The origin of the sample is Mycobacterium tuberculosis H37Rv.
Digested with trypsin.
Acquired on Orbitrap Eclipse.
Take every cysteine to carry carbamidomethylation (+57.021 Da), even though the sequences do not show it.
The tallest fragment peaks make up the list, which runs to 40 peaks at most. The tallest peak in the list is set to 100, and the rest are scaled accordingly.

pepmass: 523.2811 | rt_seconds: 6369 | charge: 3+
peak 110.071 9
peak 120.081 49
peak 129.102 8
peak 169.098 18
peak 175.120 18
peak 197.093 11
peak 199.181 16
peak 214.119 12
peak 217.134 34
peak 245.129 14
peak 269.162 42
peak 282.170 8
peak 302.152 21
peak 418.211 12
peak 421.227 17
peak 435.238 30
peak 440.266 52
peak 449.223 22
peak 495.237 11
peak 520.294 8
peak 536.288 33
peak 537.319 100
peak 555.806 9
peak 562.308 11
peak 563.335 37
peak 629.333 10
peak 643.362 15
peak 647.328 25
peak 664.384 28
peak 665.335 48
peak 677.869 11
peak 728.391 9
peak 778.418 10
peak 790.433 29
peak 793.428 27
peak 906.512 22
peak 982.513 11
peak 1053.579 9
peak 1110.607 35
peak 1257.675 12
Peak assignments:
  120.081 F immonium
  129.102 y1-H2O
  197.093 b2-NH3
  214.119 b2
  282.170 y4++
  302.152 PFG internal
  449.223 PFGF internal
  555.806 y9++
  562.308 PFGFI internal
  563.335 y4
  629.333 y10++
  664.384 y5
  677.869 y11++
  793.428 y6
  906.512 y7
  1053.579 y8
  1110.607 y9
  1257.675 y10
Match: VNPFGFIETPYRK
Est. probability: 0.99
Modifications: none
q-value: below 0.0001
Taxon: Mycobacterium tuberculosis
Residues the ladder does not order: V1-N2, P10-K13